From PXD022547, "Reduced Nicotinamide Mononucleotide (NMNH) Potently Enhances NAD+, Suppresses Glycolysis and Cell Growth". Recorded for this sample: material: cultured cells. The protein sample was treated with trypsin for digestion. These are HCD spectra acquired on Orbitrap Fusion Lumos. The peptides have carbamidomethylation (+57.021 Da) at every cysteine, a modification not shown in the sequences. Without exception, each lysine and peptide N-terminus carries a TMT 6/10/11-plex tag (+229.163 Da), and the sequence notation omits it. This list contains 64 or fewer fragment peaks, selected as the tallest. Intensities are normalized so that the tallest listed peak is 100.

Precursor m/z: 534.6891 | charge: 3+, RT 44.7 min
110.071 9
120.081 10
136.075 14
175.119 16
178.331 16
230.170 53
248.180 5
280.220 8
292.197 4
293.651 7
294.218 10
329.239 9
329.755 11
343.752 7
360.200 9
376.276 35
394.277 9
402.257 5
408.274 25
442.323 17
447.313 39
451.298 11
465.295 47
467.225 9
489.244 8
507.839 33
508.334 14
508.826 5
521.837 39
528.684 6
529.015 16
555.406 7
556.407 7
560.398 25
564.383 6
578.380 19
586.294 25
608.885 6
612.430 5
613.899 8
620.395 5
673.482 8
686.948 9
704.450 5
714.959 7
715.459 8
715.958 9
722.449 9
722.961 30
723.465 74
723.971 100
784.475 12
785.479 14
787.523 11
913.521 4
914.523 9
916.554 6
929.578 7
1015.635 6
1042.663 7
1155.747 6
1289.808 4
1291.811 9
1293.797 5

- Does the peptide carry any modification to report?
  Modifications to report: none.

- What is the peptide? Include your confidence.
  1. KVENLIAK | 99%

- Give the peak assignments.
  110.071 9 none
120.081 10 none
136.075 14 none
175.119 16 none
178.331 16 none
230.170 53 tag ion
248.180 5 none
280.220 8 none
292.197 4 none
293.651 7 none
294.218 10 b1++
329.239 9 none
329.755 11 none
343.752 7 b2++
360.200 9 none
376.276 35 y1
394.277 9 none
402.257 5 none
408.274 25 b3++
442.323 17 none
447.313 39 y2
451.298 11 none
465.295 47 b4++
467.225 9 none
489.244 8 none
507.839 33 none
508.334 14 none
508.826 5 none
521.837 39 b5++
528.684 6 precursor-H2O+++
529.015 16 precursor-NH3+++
555.406 7 none
556.407 7 none
560.398 25 y3
564.383 6 none
578.380 19 b6++
586.294 25 none
608.885 6 none
612.430 5 none
613.899 8 b7++
620.395 5 none
673.482 8 y4
686.948 9 none
704.450 5 none
714.959 7 none
715.459 8 none
715.958 9 none
722.449 9 none
722.961 30 none
723.465 74 none
723.971 100 none
784.475 12 none
785.479 14 none
787.523 11 y5
913.521 4 none
914.523 9 none
916.554 6 none
929.578 7 b4
1015.635 6 y7
1042.663 7 b5
1155.747 6 b6
1289.808 4 none
1291.811 9 none
1293.797 5 none

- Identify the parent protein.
  Laminin subunit beta-1 (LAMB1, P07942), residues 1700 to 1707.